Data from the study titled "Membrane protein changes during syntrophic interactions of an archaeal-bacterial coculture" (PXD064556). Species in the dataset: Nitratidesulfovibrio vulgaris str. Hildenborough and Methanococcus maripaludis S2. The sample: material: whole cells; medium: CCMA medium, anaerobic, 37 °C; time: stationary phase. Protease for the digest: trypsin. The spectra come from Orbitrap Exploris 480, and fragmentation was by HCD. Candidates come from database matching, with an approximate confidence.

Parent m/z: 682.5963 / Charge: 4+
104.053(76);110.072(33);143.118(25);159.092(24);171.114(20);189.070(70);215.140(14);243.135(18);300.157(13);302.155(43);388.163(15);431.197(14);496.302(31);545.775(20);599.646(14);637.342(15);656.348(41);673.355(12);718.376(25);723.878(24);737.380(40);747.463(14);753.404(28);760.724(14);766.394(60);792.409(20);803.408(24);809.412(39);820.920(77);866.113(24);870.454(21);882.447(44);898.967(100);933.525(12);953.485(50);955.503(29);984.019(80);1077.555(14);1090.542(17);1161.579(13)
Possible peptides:
  MGLESGWGLGVGHTLAAHAEAADLHAR (99%)
Modified residues: none
Elemental formula: C118H183N37O36S
Explained intensity: 94%
Cleavages seen: 20 of 26
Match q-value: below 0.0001
Source protein: UPF0597 protein DVU_0440 (DVU_0440, Q72EX8)
Protein positions: 227-253
Explained peaks: 496.302 y4 | 753.404 y7 | 882.447 y8 | 953.485 y9 | 1090.542 y10 | 545.775 y10++ | 1161.579 y11 | 673.355 y13++ | 723.878 y14++ | 792.409 y15++ | 820.920 y16++ | 870.454 y17++ | 898.967 y18++ | 599.646 y18+++ | 955.503 y19++ | 637.342 y19+++ | 984.019 y20++ | 656.348 y20+++ | 718.376 y21+++ | 737.380 y22+++ | 766.394 y23+++ | 809.412 y24+++ | 866.113 y26+++ | 189.070 b2 | 302.155 b3 | 431.197 b4 | 143.118 GL-CO internal | 171.114 GL internal | 215.140 TL internal | 243.135 LE internal | 300.157 GLE internal | 388.163 SGWG internal | 104.053 M immonium | 110.072 H immonium | 159.092 W immonium